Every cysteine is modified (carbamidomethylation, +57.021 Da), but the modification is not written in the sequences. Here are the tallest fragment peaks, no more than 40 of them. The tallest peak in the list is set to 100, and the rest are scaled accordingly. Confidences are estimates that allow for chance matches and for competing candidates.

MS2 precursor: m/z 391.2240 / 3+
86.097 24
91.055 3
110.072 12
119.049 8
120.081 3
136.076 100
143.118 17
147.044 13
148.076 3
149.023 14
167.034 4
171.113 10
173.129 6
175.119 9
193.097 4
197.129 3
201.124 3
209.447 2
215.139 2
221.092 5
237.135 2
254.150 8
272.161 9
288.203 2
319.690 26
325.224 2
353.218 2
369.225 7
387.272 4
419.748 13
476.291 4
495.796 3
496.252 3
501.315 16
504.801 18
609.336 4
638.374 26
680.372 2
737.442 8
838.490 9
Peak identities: 175.119 y1 +R, 288.203 y2 +L, 387.272 y3 +V, 501.315 y4 +N, 638.374 y5 +H, 319.690 y5^2, 737.442 y6 +V, 369.225 y6^2, 838.490 y7 +T, 419.748 y7^2, 476.291 y8^2 +L, 504.801 y9^2 +G, 221.092 b2 +YG, 495.796 y9-H2O^2, 193.097 a2, 143.118 GL-CO internal, 171.113 GL internal, 173.129 TV-CO internal, 197.129 LT-H2O internal, 201.124 TV internal, 215.139 LT internal, 237.135 VH internal, 254.150 GLT-H2O internal, 272.161 GLT internal, 86.097 immonium L/I, 110.072 immonium H, 136.076 immonium Y
Candidate: YGLTVHNVLR [secure, 99%]
Theoretical neutral mass: 1170.6509 Da
Precursor mass error: -0.7 ppm
Backbone bonds with an ion: 9 of 9
Protein match: FAD-binding protein (glcD1, Q0K752)
Residues: 177-186
Stretches of unproven order: none

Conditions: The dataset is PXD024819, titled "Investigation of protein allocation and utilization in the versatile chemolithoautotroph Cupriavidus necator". The sample originates from Cupriavidus necator H16. Recorded for this sample: strain: H16 (DSM 428); genome: GCA_000009285.2; material: whole cells; setting: chemostat steady state; medium: minimal medium, ammonium limitation (fructose carbon source); dilution rate: 0.25 per hour. For digestion, trypsin was used. Mass spectrometer: Q Exactive HF. Fragmentation method: HCD.